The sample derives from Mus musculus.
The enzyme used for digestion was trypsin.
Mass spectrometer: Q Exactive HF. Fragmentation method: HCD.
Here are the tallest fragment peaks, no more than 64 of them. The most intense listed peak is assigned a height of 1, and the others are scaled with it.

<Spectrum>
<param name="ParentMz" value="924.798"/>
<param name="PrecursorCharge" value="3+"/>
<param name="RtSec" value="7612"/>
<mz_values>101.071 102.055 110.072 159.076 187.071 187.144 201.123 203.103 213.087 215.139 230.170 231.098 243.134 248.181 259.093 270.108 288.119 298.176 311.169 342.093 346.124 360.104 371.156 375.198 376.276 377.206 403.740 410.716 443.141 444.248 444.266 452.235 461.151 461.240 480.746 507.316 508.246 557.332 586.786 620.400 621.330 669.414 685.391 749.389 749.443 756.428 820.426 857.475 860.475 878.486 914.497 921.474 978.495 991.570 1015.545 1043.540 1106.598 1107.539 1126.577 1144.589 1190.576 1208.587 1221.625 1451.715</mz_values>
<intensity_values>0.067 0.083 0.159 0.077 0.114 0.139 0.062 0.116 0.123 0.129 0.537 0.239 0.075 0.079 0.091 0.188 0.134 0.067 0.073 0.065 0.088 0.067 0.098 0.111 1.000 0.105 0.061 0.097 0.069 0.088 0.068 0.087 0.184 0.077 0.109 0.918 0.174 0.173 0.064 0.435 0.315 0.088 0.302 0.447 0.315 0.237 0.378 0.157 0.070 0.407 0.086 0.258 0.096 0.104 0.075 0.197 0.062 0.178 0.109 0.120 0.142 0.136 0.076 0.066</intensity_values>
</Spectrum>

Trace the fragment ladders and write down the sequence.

The precursor m/z of 924.798 at charge 3+ translates to a neutral mass of 2771.372 Da.

y-ion series, C-terminus onward, starting at 19.018 (water plus a proton):
y1 376.276: +357.258 = K(+229.16)
y2 507.316: +131.040 = M
y3 620.400: +113.084 = L/I
y4 749.443: +129.043 = E
y5 878.486: +129.043 = E
y6 991.570: +113.084 = L/I
y7 1106.598: +115.028 = D
y8 1221.625: +115.027 = D
y10 1451.715: +230.090 = tentatively E + T, or M + V, order unknown
From the last y ion to the whole peptide (MH+): 1320.66 = a gap of unknown composition

b ladder as read from the N-terminus, with a proton (1.007) as the base:
b1 377.206: +376.199 = M(+15.99) with the terminal +229.16
b2 508.246: +131.040 = M
b3 621.330: +113.084 = L/I
b4 749.389: +128.059 = Q
b5 820.426: +71.037 = A
b6 921.474: +101.048 = T
b7 978.495: +57.021 = G
b8 1107.539: +129.044 = E
b9 1208.587: +101.048 = T

The complement of y 1451.715 lies 113.08 from b 1208.587: L/I

From these steps alone: [TMT6plex]-M[Oxidation]MLQATGETL[230.090 Da]DDLEELMK[TMT6plex]. L is written for L/I.

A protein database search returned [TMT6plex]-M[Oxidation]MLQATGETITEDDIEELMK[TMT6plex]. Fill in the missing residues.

230.090 = TE (calculated 230.090)
Peptide mass: 2771.368 Da (calculated).

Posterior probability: 90%
Other contenders: [TMT6plex]-MM[Oxidation]LQATGETITEDDIEELMK[TMT6plex] 5%
Peaks accounted for under the best match: y1 = 376.276; y2 = 507.316; whole tag = 230.170; b4 = 749.389; y3 = 620.400; y5 = 878.486; b5 = 820.426; b3 = 621.330; y4 = 749.443; b4-CH4SO = 685.391; b6 = 921.474; int. ET = 231.098; b5-CH4SO = 756.428; b8-CH4SO = 1043.540; int. TGE-H2O = 270.108; int. TEDD = 461.151; b8 = 1107.539; b2 = 508.246; b3-CH4SO = 557.332; b6-CH4SO = 857.475; b9-H2O = 1190.576; int. TI-CO = 187.144; b9 = 1208.587; int. TGE = 288.119; int. TI = 215.139; int. ET-H2O = 213.087; b9-CH4SO = 1144.589; int. ET-CO = 203.103; int. GE = 187.071; b1 = 377.206; y6 = 991.570; b7 = 978.495; int. EE = 259.093; int. TED = 346.124; b2-CH4SO = 444.248; b7-CH4SO = 914.497; imm(E) = 102.055; int. TG = 159.076; y8 = 1221.625; int. IE = 243.134; y5-H2O = 860.475; int. EDD = 360.104; imm(Q) = 101.071; y10 = 1451.715; int. EDD-H2O = 342.093; y7 = 1106.598